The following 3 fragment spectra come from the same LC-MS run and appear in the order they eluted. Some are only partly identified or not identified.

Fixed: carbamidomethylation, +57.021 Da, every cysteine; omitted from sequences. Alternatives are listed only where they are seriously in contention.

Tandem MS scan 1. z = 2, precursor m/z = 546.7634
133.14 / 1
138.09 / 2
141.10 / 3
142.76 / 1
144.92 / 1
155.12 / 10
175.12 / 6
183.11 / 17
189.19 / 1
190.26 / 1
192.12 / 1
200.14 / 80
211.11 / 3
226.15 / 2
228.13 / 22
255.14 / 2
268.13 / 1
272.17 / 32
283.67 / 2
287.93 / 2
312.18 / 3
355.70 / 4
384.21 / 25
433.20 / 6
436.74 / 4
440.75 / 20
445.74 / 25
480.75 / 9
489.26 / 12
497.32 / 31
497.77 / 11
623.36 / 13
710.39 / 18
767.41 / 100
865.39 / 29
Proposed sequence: VQS(ph)LAQNPR - 0.45
Assignments:
133.14 / 1 <?>
138.09 / 2 <?>
141.10 / 3 <?>
142.76 / 1 <?>
144.92 / 1 <?>
155.12 / 10 <?>
175.12 / 6 <y1+>
183.11 / 17 <?>
189.19 / 1 <?>
190.26 / 1 <?>
192.12 / 1 <?>
200.14 / 80 <a2+>
211.11 / 3 <b2-NH3+>
226.15 / 2 <?>
228.13 / 22 <b2+>
255.14 / 2 <y2-NH3+>
268.13 / 1 <?>
272.17 / 32 <y2+>
283.67 / 2 <?>
287.93 / 2 <?>
312.18 / 3 <?>
355.70 / 4 <?>
384.21 / 25 <y7-H3PO4++>
433.20 / 6 <y7++>
436.74 / 4 <?>
440.75 / 20 <?>
445.74 / 25 <?>
480.75 / 9 <?>
489.26 / 12 <?>
497.32 / 31 <?>
497.77 / 11 <prec-H3PO4++>
623.36 / 13 <?>
710.39 / 18 <?>
767.41 / 100 <y7-H3PO4+>
865.39 / 29 <y7+>

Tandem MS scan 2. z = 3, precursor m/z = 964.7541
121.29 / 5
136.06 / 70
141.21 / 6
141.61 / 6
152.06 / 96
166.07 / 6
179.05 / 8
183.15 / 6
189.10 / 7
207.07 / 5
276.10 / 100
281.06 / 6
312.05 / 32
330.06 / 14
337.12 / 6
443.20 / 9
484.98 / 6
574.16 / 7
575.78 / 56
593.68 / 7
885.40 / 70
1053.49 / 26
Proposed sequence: unassigned

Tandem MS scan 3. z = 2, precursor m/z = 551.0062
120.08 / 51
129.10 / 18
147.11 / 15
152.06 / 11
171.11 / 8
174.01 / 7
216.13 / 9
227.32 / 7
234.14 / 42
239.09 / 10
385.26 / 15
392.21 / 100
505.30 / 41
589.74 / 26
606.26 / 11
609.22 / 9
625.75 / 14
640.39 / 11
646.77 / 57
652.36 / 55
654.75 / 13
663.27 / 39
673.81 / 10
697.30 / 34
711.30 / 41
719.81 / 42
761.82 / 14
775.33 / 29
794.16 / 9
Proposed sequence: not identified

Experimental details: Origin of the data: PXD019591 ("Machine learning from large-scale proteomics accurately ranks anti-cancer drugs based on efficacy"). The origin of the sample is Homo sapiens. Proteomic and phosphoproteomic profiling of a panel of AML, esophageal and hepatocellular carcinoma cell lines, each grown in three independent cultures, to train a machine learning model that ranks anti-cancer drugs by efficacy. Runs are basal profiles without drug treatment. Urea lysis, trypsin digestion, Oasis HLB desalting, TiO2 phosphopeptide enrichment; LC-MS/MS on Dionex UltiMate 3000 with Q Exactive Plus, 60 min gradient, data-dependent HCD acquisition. Peptides were generated by digestion with trypsin. The instrument in this experiment was Q Exactive Plus.